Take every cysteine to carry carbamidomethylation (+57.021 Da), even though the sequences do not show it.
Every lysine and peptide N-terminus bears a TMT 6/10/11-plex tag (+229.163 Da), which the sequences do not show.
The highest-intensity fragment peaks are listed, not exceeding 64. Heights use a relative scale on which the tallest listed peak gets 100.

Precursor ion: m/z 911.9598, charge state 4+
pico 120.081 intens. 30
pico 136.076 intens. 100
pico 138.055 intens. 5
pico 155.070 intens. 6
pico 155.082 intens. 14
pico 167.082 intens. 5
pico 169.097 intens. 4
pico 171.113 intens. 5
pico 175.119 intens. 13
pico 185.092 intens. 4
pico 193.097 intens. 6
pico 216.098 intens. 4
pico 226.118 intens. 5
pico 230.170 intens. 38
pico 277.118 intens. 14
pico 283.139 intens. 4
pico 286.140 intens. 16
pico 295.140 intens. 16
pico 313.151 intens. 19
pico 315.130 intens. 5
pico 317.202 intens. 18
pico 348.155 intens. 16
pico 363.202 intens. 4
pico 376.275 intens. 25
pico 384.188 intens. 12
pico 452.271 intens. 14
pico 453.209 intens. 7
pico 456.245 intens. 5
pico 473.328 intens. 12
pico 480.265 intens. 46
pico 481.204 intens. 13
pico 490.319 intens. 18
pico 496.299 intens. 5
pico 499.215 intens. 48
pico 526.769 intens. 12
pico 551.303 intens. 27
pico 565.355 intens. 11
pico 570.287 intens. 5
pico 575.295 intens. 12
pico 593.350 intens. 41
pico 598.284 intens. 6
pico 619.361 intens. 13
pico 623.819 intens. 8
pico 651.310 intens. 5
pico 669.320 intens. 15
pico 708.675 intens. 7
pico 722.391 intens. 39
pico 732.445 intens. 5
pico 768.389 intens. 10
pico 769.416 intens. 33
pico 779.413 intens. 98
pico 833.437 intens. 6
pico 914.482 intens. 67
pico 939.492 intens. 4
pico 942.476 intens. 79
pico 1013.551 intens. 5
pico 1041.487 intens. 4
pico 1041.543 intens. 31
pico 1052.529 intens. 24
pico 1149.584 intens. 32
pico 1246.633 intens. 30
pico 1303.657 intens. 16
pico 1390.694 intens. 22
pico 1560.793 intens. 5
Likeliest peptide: SYIEGYVPSQADVAVFEAVSGPPPADLCHALR, probability 99%
Theoretical neutral mass: 3643.8184 Da; Precursor mass error: -2.3 ppm; Share of listed intensity explained: 83%; Bond coverage: 16 of 31; Species: Mus musculus; Order taken from the database: P8-E17, A18-V19, P24-D26, L27-C28, H29-L31
Fragment assignments: 175.12 y1 | 496.30 y4 | 769.42 y6 | 1052.53 y9 | 526.77 y9++ | 1149.58 y10 | 575.30 y10++ | 1246.63 y11 | 623.82 y11++ | 1303.66 y12 | 1390.69 y13 | 1560.79 y15 | 317.20 b1 | 480.27 b2 | 593.35 b3 | 722.39 b4 | 779.41 b5 | 942.48 b6 | 1041.54 b7 | 452.27 a2 | 565.36 a3 | 914.48 a6 | 1013.55 a7 | 155.08 int(GP) | 167.08 int(PS-H2O) | 169.10 int(PA) | 171.11 int(VA) | 185.09 int(PS) | 216.10 int(SQ) | 277.12 int(FE) | 286.14 int(ADV) | 295.14 int(PSQ-H2O) | 313.15 int(PSQ) | 315.13 int(QAD) | 348.16 int(FEA) | 363.20 int(PPPA) | 384.19 int(PSQA) | 499.22 int(PSQAD) | 598.28 int(PSQADV) | 120.08 imm. F | 136.08 imm. Y | 230.17 whole tag

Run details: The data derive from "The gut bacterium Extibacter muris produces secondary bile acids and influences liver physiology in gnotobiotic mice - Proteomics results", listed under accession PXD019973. Derived from Mus musculus. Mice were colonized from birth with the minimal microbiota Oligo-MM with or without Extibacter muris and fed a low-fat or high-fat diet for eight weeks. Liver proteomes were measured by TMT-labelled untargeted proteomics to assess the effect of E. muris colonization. Experimental condition: material: liver. Digestion enzyme: trypsin. The spectra were recorded on Q Exactive HF.